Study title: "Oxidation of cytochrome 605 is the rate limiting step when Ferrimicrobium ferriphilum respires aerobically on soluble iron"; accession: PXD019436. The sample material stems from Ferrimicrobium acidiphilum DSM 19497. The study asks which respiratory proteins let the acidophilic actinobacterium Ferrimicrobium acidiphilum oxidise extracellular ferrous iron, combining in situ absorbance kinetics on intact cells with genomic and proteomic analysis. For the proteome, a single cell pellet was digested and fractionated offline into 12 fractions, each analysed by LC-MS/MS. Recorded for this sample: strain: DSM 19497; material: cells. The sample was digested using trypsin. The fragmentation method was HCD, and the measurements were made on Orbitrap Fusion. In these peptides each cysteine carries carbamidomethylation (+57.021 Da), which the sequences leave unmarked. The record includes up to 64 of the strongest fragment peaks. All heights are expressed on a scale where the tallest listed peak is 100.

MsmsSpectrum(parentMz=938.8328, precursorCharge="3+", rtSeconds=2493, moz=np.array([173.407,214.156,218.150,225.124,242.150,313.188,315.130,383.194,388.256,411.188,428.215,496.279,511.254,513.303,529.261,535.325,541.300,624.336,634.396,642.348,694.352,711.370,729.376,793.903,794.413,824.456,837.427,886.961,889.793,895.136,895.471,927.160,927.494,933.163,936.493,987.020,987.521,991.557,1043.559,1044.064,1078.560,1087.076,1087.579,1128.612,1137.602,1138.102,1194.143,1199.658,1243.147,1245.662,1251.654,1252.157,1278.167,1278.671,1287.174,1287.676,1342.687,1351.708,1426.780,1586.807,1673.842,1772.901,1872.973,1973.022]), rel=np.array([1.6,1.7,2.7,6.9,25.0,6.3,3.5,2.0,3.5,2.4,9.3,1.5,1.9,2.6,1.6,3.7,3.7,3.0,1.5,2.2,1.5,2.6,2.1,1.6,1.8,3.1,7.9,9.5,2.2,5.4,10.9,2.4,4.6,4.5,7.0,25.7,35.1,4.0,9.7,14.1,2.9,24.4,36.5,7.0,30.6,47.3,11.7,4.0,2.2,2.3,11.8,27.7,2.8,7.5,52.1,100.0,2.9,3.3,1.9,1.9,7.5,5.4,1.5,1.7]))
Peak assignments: 1287.68 is y24(2+) M+1, 1287.17 is y24(2+), 1138.10 is y21(2+) M+1, 1087.58 is y20(2+) M+1, 987.52 is y18(2+) M+1, 1137.60 is y21(2+), 1252.16 is y23(2+) M+1, 987.02 is y18(2+), 242.15 is b2, 1087.08 is y20(2+), 1044.06 is y19(2+) M+1, 1251.65 is y23(2+), 1194.14 is y22(2+), 1043.56 is y19(2+), 886.96 is y16(2+), 428.22 is b4, 837.43 is y15(2+), 1278.67 is y24-NH3(2+), 1673.84 is y15, 1128.61 is y10, 936.49 is y17(2+), 225.12 is b2-NH3, 313.19 is b3, 1772.90 is y16, 927.49 is y17-H2O(2+), 933.16 is parent-NH3(3+), 1199.66 is y11, 991.56 is y9, 535.33 is y5, 541.30 is b5, 388.26 is y4, 315.13 is int(QAD), 824.46 is b8-H2O, 624.34 is b6-H2O, 1078.56 is y20-NH3(2+), 1342.69 is y25-NH3(2+), 1278.17 is y24-H2O(2+), 218.15 is y2, 711.37 is b7-H2O, 513.30 is a5, 411.19 is b4-NH3, 642.35 is b6, 1243.15 is y23-NH3(2+), 729.38 is b7, 1586.81 is y14, 1426.78 is y13, 214.16 is a2, 1973.02 is y18, 793.90 is y14(2+), 634.40 is y6, 496.28 is y9(2+)
Peptide call: IQADLTSITVVSCNLAHTQQVFGIAK
Certainty: 0.99
PTMs: only the fixed ones | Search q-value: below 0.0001 | Taxon: Ferrimicrobium acidiphilum | Precursor neutral mass: 2813.477 Da | Order not shown by the fragments: I1-Q2, N14-L15, T18-Q20, G23-I24, A25-K26